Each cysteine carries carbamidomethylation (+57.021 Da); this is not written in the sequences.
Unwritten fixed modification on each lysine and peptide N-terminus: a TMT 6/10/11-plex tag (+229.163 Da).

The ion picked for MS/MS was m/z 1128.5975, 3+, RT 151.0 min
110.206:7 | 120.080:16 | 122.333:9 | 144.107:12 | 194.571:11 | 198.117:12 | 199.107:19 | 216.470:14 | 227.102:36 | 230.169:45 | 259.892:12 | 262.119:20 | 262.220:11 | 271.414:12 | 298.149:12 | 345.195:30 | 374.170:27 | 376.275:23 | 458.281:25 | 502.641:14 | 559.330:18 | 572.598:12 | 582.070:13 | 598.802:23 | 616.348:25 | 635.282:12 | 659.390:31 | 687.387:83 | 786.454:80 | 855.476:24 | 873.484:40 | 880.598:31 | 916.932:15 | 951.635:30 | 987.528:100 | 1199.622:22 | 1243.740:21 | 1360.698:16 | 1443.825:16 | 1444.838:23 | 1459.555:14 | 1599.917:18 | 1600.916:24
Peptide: DITGAVSNPEFFNYGVEAYEAFKK (99%)
Formula: C149[13C]12H238N31[15N]3O45; Monoisotopic mass: 3382.7694 Da; Intensity explained: 79%; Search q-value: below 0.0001; Source protein: N-ribosyldihydronicotinamide:quinone dehydrogenase 2 (NQO2, A0ABI7XSZ0); Species: Felis catus
Peaks accounted for:
110.206:7 "unassigned" | 120.080:16 "immonium F" | 122.333:9 "unassigned" | 144.107:12 "unassigned" | 194.571:11 "unassigned" | 198.117:12 "unassigned" | 199.107:19 "int PE-CO" | 216.470:14 "unassigned" | 227.102:36 "int PE" | 230.169:45 "whole tag" | 259.892:12 "unassigned" | 262.119:20 "int FN" | 262.220:11 "unassigned" | 271.414:12 "unassigned" | 298.149:12 "unassigned" | 345.195:30 "b1" | 374.170:27 "int PEF" | 376.275:23 "y1" | 458.281:25 "b2" | 502.641:14 "unassigned" | 559.330:18 "b3" | 572.598:12 "unassigned" | 582.070:13 "unassigned" | 598.802:23 "unassigned" | 616.348:25 "b4" | 635.282:12 "int PEFFN" | 659.390:31 "a5" | 687.387:83 "b5" | 786.454:80 "b6" | 855.476:24 "b7-H2O" | 873.484:40 "b7" | 880.598:31 "y3" | 916.932:15 "unassigned" | 951.635:30 "y4" | 987.528:100 "b8" | 1199.622:22 "unassigned" | 1243.740:21 "y6" | 1360.698:16 "b11" | 1443.825:16 "y8" | 1444.838:23 "y8 13C" | 1459.555:14 "unassigned" | 1599.917:18 "y10" | 1600.916:24 "y10 13C"

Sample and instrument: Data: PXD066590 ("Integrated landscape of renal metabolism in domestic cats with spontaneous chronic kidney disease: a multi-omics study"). The sample material stems from Felis catus. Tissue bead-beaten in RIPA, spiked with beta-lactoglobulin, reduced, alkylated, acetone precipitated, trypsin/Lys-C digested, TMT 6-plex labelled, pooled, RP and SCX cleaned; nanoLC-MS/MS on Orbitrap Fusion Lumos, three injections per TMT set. Digestion was done with trypsin. Note that the instrument was Orbitrap Fusion Lumos.